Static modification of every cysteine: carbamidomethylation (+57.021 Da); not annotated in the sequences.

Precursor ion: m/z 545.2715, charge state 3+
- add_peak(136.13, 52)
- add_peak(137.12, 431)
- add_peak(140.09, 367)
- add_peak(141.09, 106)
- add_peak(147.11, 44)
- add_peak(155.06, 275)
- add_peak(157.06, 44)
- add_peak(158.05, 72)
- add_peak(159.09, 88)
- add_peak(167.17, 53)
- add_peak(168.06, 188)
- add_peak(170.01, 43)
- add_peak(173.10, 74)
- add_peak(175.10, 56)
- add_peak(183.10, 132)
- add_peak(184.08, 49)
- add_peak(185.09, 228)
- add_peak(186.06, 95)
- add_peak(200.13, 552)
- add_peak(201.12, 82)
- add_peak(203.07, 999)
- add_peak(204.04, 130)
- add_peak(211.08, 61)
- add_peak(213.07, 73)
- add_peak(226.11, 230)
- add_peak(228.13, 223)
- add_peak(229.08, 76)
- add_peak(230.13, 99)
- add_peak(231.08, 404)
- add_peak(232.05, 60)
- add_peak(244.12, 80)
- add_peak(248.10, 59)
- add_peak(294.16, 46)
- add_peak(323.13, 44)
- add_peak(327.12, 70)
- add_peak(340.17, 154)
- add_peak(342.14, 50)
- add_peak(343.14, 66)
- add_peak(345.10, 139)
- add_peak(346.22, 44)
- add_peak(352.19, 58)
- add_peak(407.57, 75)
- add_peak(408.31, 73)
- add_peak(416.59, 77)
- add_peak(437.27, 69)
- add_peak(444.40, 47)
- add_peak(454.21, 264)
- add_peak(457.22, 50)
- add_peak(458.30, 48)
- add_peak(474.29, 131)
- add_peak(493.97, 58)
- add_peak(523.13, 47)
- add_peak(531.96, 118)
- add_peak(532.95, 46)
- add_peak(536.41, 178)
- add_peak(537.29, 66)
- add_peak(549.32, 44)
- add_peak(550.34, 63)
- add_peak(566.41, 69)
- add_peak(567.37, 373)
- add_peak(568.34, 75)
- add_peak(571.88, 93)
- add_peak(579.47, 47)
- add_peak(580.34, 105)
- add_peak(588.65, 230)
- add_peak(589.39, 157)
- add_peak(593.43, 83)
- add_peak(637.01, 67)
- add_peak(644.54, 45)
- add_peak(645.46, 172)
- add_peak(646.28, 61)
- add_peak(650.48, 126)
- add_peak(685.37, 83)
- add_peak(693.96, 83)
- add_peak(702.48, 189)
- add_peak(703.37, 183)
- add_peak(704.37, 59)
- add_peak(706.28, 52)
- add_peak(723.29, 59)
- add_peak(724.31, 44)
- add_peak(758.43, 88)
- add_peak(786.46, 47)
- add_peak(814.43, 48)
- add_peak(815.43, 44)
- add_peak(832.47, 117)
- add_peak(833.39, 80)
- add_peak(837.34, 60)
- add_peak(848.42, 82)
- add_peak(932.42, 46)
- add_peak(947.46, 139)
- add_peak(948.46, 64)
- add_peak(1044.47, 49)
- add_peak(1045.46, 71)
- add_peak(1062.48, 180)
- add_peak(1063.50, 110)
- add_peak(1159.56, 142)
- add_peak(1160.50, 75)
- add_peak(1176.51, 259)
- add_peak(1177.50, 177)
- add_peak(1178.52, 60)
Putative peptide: TENLNDDEK(+8.01)LNNAK(+8.01) - 0.99
PTMs: a heavy SILAC label on K9 and a heavy SILAC label on K14; Formula: C53[13C]12H108N16[15N]4O28; Theoretical neutral mass: 1632.7926 Da; Share of listed intensity explained: 52%; Organism: Homo sapiens; Residues whose order the peaks leave open: T1-E2
Fragment annotation: 155.06 y1; 226.11 y2; 340.17 y3; 454.21 y4; 567.37 y5; 703.37 y6; 352.19 y6^2; 832.47 y7; 947.46 y8; 474.29 y8^2; 1062.48 y9; 531.96 y9^2; 1176.51 y10; 588.65 y10^2; 645.46 y11^2; 702.48 y12^2; 231.08 b2; 345.10 b3; 137.12 y1-18; 323.13 y3-17; 549.32 y5-18; 685.37 y6-18; 814.43 y7-18; 1044.47 y9-18; 1045.46 y9-17; 1159.56 y10-17; 213.07 b2-18; 327.12 b3-18; 203.07 a2; 568.34 y5 iso1; 704.37 y6 iso1; 833.39 y7 iso1; 948.46 y8 iso1; 1063.50 y9 iso1; 1160.50 y10-17 iso1; 1177.50 y10 iso1

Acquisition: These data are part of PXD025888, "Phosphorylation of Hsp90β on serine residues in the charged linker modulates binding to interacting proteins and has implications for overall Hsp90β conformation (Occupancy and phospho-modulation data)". The sample derives from Homo sapiens. Analysis was carried out on Orbitrap Fusion. Expect fragment mass errors of up to 0.5 m/z.